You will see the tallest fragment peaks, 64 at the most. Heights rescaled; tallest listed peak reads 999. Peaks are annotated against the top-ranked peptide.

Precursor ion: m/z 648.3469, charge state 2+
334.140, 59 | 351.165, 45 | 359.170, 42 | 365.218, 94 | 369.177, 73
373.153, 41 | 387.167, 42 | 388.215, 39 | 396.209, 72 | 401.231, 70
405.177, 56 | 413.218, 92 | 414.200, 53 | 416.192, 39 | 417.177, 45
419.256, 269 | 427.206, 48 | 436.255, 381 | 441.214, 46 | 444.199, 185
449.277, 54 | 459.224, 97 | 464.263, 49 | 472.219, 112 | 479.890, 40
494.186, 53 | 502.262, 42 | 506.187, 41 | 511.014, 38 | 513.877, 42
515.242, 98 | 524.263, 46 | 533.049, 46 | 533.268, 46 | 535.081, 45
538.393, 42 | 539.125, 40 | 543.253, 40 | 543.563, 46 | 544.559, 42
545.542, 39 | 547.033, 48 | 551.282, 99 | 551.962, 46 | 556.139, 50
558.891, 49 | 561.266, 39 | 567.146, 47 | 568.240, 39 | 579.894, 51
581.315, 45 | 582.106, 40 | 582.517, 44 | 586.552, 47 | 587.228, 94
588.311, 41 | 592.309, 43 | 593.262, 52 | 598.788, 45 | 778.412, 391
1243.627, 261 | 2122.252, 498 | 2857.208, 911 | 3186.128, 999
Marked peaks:
* 365.218 = y_3+
* 436.255 = y_4+
* 551.282 = y_5+
* 778.412 = y_8+
* 533.268 = y_5-H2O+
Best match: TTTTIGVADAFAK
Match confidence: highly likely
Modifications: none; Formula: C57H94N14O20; Mass error: +1.8 ppm; Matched intensity: 15%; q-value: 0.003; Source protein: Formate--tetrahydrofolate ligase (fhs, Q189R2); Order not fixed by the main ion series: T1-I5, G6-A8, F11-K13

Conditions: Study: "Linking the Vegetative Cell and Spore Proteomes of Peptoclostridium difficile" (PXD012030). The sample was sourced from Clostridioides difficile 630. Experimental condition: strain: 630; method: 15N metabolic labelling; ZIC-HILIC fractionation; nanoLC FT-ICR MS/MS. Peptides were produced with trypsin as the protease.